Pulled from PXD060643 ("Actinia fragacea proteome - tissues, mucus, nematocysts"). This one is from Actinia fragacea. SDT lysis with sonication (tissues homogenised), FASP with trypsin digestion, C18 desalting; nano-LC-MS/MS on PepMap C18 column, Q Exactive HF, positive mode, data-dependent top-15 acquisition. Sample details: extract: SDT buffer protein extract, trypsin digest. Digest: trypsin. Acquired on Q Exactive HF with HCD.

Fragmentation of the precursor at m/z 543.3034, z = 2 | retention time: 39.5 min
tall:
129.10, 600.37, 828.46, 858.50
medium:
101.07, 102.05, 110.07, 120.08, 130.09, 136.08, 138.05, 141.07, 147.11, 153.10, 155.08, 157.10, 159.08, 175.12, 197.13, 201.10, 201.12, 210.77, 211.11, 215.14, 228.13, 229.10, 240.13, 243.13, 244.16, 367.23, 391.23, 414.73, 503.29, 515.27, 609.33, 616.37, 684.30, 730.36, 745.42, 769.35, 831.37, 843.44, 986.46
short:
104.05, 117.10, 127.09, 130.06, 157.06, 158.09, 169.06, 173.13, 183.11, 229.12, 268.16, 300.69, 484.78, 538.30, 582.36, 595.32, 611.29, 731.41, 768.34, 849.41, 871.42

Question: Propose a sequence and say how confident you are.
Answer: GTVPMPGLVSK [99%]

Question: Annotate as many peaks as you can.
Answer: 104.05 imm. M | 129.10 y1-H2O | 130.09 y1-NH3 | 141.07 b2-H2O | 147.11 y1 | 159.08 b2 | 240.13 b3-H2O | 268.16 int(PGL) | 300.69 y6++ | 367.23 int(PGLV) | 414.73 y8++ | 582.36 y6-H2O | 595.32 int(PMPGLV) | 600.37 y6 | 731.41 y7 | 828.46 y8

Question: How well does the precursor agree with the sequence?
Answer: The deviation from the calculated m/z of 543.3048 is -2.6 ppm.

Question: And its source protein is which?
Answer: Tensin-2-like (LOC116292063, A0A6P8HR52, Actinia tenebrosa), residues 902 to 912.

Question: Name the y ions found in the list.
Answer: y1, y6, y7 and y8.

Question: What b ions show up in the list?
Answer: b2.